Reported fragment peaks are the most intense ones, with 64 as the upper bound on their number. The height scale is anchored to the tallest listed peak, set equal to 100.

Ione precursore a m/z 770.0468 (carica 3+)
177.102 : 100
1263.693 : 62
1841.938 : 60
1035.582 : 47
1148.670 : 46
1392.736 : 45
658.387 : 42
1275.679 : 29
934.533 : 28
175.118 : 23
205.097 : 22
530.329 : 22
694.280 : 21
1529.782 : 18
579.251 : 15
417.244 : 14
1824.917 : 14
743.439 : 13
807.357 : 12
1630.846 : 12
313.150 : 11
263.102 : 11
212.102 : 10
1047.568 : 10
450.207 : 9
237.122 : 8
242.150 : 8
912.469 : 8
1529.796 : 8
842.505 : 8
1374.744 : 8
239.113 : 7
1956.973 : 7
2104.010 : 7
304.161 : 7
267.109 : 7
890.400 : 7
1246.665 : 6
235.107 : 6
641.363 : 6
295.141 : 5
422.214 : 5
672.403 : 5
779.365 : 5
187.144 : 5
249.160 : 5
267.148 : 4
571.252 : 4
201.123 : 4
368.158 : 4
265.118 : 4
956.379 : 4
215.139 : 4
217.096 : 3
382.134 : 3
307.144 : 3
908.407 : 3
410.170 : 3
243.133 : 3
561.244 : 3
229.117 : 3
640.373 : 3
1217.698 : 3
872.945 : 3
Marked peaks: 175.118: y1 | 304.161: y2 | 417.244: y3 | 530.329: y4 | 658.387: y5 | 934.533: y7 | 1035.582: y8 | 1148.670: y9 | 1263.693: y10 | 1392.736: y11 | 1529.796: y12 | 1630.846: y13 | 872.945: y14 2+ | 1841.938: y15 | 1956.973: y16 | 205.097: b2 | 640.373: y5-H2O | 641.363: y5-NH3 | 1246.665: y10-NH3 | 1824.917: y15-NH3 | 912.469: y15-H2O 2+ | 177.102: a2 | 187.144: internal LT-CO | 201.123: internal N[Deamidated]L-CO | 212.102: internal PN | 215.139: internal LT | 229.117: internal N[Deamidated]L | 235.107: internal FD-CO | 237.122: internal TY-CO | 239.113: internal TH | 242.150: internal LQ | 243.133: internal LE | 263.102: internal FD | 265.118: internal TY | 267.109: internal HE | 295.141: internal PNT-H2O | 313.150: internal PNT | 368.158: internal THE | 382.134: internal HEN[Deamidated] | 410.170: internal FFD | 450.207: internal PNTH | 579.251: internal PNTHE | 694.280: internal PNTHEN[Deamidated]
Top candidate: GFFDPNTHEN[Deamidated]LTYLQLLER - confident
Modifications: deamidation on N10 | Formula: C105H154N26O33 | Precursor mass error: +0.6 ppm | Intensity explained: 82% | Bonds covered: 16 of 18 | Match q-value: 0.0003 | Residues whose order the peaks leave open: G1-F2, Y13-L14

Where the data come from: This sample is of Rattus norvegicus origin. The sample: material: bone marrow mesenchymal stem cells (lysate); pull-down: IgG control; extract: immunoprecipitate. Digest: trypsin. The measurements were made on Q Exactive. Fragment m/z values are singly charged equivalents where a charge could be assigned, and as recorded otherwise.